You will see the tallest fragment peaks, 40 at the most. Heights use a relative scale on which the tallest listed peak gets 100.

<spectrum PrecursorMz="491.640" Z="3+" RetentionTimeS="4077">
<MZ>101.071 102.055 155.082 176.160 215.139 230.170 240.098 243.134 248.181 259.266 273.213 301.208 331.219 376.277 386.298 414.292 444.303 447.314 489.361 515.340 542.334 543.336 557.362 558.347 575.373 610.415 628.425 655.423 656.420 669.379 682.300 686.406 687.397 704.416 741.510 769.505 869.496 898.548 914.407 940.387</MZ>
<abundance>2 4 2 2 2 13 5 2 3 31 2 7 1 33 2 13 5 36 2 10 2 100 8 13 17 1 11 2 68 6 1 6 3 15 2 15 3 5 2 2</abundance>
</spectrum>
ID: [TMT6plex]-ALEIIEQAK[TMT6plex] (near certain, 99%)
Calculated monoisotopic mass: 1471.9016 Da
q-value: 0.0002
From protein: Putative aldehyde dehydrogenase AldY (aldY, P94358)
Order not fixed by the main ion series: none
Annotation:
mz,ion
101.071,imm Q
102.055,imm E
215.139,internal LE-CO
230.170,cleaved tag
243.134,internal LE
273.213,a_1
301.208,b_1
376.277,y_1
386.298,a_2
414.292,b_2
447.314,y_2
515.340,a_3
543.336,b_3
557.362,y_3-H2O
558.347,y_3-NH3
575.373,y_3
628.425,a_4
656.420,b_4
686.406,y_4-H2O
704.416,y_4
741.510,a_5
769.505,b_5
898.548,b_6

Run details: Taxon: Bacillus subtilis PY79. Conditions of this sample: strain: PY79; material: mature spores; extract: high pH reversed-phase peptide fraction; fraction: 4. The digesting enzyme was trypsin. Data were collected on Orbitrap Fusion.